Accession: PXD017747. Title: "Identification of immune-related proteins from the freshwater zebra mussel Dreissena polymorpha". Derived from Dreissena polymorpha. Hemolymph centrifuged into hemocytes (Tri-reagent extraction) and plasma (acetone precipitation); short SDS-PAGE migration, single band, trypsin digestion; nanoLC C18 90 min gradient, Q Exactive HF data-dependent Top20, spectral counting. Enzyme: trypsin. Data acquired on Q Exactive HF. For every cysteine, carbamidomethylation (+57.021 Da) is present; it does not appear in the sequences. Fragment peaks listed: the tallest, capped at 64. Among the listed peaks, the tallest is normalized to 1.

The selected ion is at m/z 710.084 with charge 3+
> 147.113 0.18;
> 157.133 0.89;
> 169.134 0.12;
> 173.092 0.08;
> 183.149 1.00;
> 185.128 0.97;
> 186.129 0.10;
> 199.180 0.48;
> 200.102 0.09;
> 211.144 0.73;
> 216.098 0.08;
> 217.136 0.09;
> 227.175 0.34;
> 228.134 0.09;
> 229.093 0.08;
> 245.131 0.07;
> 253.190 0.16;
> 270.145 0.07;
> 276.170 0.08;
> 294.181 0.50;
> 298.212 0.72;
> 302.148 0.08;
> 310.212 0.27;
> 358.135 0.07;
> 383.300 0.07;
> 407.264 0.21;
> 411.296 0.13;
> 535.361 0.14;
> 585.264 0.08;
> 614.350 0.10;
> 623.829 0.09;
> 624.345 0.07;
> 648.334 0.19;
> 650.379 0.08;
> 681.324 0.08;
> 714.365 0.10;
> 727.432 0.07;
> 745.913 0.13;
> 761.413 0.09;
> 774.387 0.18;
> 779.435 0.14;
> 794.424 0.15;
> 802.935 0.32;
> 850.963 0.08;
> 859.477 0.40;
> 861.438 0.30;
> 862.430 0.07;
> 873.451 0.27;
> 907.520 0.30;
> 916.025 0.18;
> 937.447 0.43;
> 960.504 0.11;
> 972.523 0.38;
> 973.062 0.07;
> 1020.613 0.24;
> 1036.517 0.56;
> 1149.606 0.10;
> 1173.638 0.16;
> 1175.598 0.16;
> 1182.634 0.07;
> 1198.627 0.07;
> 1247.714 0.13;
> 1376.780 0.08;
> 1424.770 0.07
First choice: ALLLLNNENILKEDKIFK (confidence 99%)
Modified residues: none; Chemical formula: C98H166N24O28; Matched intensity: 51%; Bond coverage: 14 of 17; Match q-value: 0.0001; Protein: Uncharacterized protein (DPMN_187041, A0A9D4I8P9); Location: 580-597; Species: Dreissena polymorpha; Measured neutral mass: 2127.230 Da; Order not fixed by the main ion series: A1-L2, E8-I10
Annotation: 147.113 = y1, 157.133 = a2, 185.128 = b2, 199.180 = int LL-CO, 227.175 = int LL, 228.134 = int LN, 229.093 = int NN, 276.170 = y2-H2O, 294.181 = y2, 298.212 = b3, 358.135 = int NNE, 383.300 = a4, 407.264 = y3, 411.296 = b4, 535.361 = y4, 650.379 = y5, 745.913 = y12 2+, 761.413 = y6-H2O, 779.435 = y6, 794.424 = y13-NH3 2+, 802.935 = y13 2+, 850.963 = y14-NH3 2+, 859.477 = y14 2+, 907.520 = y7, 916.025 = y15 2+, 1020.613 = y8, 1376.780 = y11
Another precursor seems to contribute: TAPIVYGM(+15.99)YFLK (2+), giving 173.092 = b2, 270.145 = b3, 774.387 = y6, 937.447 = y7, 1036.517 = y8, 1149.606 = y9